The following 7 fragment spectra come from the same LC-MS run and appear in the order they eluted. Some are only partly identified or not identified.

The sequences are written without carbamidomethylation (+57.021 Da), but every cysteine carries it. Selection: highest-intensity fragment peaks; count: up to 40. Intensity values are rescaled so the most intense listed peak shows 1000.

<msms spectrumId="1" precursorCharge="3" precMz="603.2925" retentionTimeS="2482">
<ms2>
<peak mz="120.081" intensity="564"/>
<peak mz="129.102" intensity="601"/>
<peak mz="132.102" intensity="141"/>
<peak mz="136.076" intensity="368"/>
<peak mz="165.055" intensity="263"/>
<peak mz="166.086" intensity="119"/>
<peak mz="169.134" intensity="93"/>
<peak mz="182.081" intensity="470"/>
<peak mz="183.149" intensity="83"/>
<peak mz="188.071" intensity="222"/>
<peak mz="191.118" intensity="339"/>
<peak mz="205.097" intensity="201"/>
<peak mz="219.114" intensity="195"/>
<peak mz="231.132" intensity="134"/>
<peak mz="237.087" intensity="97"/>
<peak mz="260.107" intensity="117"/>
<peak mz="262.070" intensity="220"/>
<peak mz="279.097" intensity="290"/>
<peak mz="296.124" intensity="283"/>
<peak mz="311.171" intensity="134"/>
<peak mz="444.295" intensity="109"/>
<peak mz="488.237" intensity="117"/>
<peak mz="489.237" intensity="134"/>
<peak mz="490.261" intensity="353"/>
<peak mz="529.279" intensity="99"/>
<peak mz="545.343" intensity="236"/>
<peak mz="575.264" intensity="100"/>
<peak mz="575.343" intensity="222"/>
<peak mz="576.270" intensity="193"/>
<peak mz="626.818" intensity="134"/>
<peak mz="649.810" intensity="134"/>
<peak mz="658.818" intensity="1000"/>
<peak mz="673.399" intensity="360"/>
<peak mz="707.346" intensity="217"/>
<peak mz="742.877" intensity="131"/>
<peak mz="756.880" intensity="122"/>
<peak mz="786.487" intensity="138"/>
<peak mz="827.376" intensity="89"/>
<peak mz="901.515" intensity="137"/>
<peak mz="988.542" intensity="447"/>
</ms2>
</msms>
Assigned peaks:
182.081: y1 +Y
296.124: y2 +N
490.261: b4
529.279: b9^2
658.818: b12^2 +SGD
707.346: b13^2 +P
756.880: b14^2 +V
279.097: y2-NH3
649.810: b12-H2O^2
311.171: PVN internal
120.081: imm. F
136.076: imm. Y
Likeliest peptide: KFVDGLM(ox)IHSGDPVNY
Confidence in the match: 0.90

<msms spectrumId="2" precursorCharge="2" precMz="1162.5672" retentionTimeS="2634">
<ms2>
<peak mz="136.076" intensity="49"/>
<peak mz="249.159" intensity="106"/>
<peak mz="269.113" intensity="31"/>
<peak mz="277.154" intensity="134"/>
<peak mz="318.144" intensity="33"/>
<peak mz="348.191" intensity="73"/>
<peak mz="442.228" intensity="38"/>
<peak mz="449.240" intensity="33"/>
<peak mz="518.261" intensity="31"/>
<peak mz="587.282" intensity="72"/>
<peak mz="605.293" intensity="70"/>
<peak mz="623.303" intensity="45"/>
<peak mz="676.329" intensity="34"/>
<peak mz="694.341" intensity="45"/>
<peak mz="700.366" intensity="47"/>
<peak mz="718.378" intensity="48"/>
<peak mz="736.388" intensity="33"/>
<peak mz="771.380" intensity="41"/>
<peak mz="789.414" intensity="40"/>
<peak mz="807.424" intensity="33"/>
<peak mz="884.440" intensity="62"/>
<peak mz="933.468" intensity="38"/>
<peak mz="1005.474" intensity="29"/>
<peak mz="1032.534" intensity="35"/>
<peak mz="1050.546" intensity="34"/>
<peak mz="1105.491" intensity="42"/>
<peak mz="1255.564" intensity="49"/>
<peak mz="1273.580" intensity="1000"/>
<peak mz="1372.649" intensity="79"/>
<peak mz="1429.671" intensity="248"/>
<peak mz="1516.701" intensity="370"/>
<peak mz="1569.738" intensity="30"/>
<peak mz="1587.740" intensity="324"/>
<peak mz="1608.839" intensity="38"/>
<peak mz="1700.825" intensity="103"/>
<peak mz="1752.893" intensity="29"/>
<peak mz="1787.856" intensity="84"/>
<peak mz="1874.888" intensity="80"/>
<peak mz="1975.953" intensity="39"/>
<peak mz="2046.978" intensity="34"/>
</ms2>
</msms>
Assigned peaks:
449.240: y4
623.303: y6 +SS
694.341: y7 +A
1700.825: b18
1787.856: b19 +S
1874.888: b20 +S
318.144: y3-H2O
518.261: y5-H2O
605.293: y6-H2O
676.329: y7-H2O
771.380: b16-NH3^2
136.076: imm. Y
Likeliest peptide: GAPYRGQLASPSSQSAAASSLGPY isolated at M+1
Confidence in the match: 0.60

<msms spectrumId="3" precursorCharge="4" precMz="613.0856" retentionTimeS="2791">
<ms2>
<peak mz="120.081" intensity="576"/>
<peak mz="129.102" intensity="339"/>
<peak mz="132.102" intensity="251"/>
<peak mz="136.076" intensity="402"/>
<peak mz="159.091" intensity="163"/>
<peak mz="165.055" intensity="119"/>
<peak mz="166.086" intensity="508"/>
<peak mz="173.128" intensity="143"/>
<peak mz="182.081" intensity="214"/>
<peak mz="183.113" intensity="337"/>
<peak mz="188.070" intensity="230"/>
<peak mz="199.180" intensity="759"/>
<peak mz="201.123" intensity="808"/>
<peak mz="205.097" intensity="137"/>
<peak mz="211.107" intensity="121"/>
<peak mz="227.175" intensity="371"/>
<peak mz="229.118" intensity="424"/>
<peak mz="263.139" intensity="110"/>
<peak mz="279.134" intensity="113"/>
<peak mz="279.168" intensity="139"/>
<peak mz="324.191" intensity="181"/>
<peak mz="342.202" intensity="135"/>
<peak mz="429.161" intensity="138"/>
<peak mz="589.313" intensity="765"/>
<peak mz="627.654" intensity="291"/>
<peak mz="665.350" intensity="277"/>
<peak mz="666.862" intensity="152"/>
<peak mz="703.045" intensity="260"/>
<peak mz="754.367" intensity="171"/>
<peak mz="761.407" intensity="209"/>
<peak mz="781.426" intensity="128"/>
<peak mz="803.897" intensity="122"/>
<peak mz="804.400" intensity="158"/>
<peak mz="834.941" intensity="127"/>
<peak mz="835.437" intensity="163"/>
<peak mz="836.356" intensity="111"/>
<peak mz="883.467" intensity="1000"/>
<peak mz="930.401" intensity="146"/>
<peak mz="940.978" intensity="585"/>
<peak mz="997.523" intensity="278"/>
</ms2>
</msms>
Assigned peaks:
205.097: y1 +W
761.407: y12^2
834.941: y13^2 +F
883.467: y14^2 +P
589.313: y14^3
940.978: y15^2 +D
627.654: y15^3
997.523: y16^2 +I
665.350: y16^3
703.045: y17^3 +L
229.118: b2 +EV
342.202: b3 +I
211.107: b2-H2O
324.191: b3-H2O
201.123: a2
199.180: IL-CO internal
227.175: IL internal
120.081: imm. F
159.091: imm. W
835.437: y13^2 M+1
Likeliest peptide: EVILIDPFHKAIRRNPDTQW isolated at M+1
Confidence in the match: 0.90

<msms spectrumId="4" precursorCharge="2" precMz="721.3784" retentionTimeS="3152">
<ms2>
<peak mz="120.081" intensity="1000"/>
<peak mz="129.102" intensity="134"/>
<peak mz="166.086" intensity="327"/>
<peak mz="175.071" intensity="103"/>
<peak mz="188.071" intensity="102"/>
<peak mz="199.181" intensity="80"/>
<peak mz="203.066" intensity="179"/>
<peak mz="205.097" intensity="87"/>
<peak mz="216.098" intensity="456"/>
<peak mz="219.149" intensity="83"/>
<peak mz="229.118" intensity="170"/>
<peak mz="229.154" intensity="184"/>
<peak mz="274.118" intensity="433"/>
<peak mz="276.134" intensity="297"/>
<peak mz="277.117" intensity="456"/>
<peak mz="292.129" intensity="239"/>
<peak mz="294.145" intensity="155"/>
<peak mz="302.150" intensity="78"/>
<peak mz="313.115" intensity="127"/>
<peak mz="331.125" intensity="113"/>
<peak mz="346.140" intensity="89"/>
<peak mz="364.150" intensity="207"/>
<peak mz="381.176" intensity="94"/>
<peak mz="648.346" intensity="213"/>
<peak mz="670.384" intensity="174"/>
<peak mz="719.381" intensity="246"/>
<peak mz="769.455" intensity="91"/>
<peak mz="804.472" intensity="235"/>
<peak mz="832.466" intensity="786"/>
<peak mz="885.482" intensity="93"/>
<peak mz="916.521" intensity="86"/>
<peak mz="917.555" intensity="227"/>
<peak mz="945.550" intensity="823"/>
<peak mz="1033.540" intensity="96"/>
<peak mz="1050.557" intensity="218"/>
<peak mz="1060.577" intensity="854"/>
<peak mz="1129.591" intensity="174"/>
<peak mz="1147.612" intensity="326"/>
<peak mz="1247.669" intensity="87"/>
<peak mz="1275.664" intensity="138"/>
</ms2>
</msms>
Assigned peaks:
166.086: y1 +F
294.145: y2 +Q
381.176: y3 +S
1050.557: y9
292.129: b3 +GSF
648.346: b6 +VTR
719.381: b7 +A
832.466: b8 +L
945.550: b9 +L
1060.577: b10 +D
1147.612: b11 +S
1275.664: b12 +Q
276.134: y2-H2O
277.117: y2-NH3
364.150: y3-NH3
274.118: b3-H2O
1129.591: b11-H2O
804.472: a8
917.555: a9
1247.669: a12
175.071: DS-CO internal
203.066: DS internal
216.098: SQ internal
229.118: LD internal
313.115: DSQ-H2O internal
331.125: DSQ internal
120.081: imm. F
Likeliest peptide: GSFVTRALLDSQF isolated at M+1
Confidence in the match: 0.99

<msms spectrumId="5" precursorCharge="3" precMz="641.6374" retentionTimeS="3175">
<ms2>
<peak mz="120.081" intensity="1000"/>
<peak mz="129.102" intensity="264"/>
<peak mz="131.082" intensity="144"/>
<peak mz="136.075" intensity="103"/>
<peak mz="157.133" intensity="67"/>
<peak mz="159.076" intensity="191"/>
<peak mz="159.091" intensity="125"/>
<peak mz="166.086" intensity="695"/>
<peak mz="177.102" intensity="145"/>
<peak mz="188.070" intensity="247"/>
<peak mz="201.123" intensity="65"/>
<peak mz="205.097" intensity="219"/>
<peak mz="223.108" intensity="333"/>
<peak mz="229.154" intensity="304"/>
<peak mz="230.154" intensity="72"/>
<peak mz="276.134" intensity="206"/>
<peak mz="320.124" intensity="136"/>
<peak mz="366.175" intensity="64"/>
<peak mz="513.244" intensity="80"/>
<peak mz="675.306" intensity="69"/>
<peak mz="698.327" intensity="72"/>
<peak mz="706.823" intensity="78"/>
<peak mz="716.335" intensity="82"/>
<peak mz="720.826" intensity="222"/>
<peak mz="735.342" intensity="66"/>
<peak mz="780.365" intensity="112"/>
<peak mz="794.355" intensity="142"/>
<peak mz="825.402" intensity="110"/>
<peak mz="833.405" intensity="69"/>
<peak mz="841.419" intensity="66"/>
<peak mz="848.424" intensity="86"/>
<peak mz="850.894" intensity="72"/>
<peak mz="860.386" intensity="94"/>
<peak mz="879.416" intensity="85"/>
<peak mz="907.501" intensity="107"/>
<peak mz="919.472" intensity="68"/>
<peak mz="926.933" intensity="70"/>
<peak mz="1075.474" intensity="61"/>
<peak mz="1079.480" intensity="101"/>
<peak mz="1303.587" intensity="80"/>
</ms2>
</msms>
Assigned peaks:
166.086: y1 +F
223.108: y2 +G
735.342: y6
848.424: y7 +L
919.472: y8 +A
159.076: b2 +AS
675.306: b7
860.386: b9 +GQ
1075.474: b12 +GSA
1303.587: b14 +LD
720.826: b15^2 +H
794.355: b16^2 +F
850.894: b17^2 +L
879.416: b18^2 +G
205.097: y2-H2O
131.082: a2
366.175: LDH internal
513.244: LDHF internal
120.081: imm. F
Likeliest peptide: ASASRSN(deam)GQGSALDHFLGF
Confidence in the match: 0.95

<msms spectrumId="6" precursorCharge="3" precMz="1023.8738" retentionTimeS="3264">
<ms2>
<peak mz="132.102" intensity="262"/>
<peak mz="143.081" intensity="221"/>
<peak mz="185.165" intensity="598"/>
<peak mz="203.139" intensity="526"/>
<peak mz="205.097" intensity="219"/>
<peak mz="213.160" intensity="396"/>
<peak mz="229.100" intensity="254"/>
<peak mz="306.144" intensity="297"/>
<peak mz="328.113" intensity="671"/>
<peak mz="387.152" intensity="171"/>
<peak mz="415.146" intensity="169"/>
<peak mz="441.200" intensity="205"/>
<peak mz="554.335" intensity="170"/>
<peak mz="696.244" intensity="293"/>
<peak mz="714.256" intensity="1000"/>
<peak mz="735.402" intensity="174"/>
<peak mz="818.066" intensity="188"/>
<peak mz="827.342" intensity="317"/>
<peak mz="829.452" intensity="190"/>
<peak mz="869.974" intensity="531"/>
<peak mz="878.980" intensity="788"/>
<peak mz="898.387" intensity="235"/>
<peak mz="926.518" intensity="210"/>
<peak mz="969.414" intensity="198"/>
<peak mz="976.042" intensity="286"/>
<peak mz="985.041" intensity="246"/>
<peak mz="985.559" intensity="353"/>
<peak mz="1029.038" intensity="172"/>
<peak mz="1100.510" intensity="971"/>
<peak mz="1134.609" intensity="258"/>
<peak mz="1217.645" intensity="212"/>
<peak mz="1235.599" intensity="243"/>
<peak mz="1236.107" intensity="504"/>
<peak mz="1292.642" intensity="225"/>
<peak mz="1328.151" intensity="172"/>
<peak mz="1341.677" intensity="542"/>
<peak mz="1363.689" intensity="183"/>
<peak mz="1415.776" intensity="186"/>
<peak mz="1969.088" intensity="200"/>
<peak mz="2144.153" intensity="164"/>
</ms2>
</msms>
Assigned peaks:
132.102: y1 +L
203.139: y2 +A
1100.510: y11
213.160: b2 +VL
554.335: b5 +PML
1969.088: b19
985.041: b19^2
1134.609: b22^2 +PSD
1341.677: b26^2
926.518: b18-H2O^2
976.042: b19-H2O^2
1217.645: b24-H2O^2
185.165: a2
328.113: PDD internal
387.152: PSDS internal
415.146: DSPD internal
441.200: PDDI internal
Likeliest peptide: VLPMLTIKEDKGTGVVTSVPSDSPDDIAAL isolated at M+1
Confidence in the match: 0.60

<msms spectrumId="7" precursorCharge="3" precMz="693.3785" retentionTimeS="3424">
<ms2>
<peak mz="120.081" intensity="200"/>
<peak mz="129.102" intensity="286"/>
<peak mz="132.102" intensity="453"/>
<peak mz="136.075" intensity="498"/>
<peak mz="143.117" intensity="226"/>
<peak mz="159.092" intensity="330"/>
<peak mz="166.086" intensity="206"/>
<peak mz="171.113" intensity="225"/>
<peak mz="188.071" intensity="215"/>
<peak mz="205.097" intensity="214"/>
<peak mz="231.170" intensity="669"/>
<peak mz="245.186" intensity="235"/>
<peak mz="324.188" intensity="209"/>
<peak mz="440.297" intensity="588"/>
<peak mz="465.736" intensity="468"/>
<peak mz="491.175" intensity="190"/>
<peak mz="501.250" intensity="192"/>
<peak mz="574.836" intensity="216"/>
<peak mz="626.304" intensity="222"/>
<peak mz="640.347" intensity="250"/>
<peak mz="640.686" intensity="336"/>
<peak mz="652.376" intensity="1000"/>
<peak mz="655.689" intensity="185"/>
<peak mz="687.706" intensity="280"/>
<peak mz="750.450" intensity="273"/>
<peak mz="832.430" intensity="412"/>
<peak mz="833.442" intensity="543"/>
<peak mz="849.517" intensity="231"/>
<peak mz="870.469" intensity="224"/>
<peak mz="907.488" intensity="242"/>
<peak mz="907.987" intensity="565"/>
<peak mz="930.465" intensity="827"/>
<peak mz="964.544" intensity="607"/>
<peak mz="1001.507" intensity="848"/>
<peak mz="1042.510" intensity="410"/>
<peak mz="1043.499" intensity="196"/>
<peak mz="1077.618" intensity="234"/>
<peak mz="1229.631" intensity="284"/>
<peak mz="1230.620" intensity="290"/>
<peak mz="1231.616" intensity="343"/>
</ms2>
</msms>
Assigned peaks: no assignments
Likeliest peptide: unassigned

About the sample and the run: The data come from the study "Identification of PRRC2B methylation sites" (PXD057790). Organism: Homo sapiens. The study asks whether arginines in the RG-rich regions of the human RNA-binding protein PRRC2B are methylated. HA-tagged PRRC2B was immunoprecipitated from transfected HEK 293T cells, digested with chymotrypsin and analysed by LC-MS/MS to map methylated arginines. The sample: strain: HEK 293T; extract: chymotrypsin digest. The sample was digested using chymotrypsin. Which instrument and fragmentation? Q Exactive and HCD.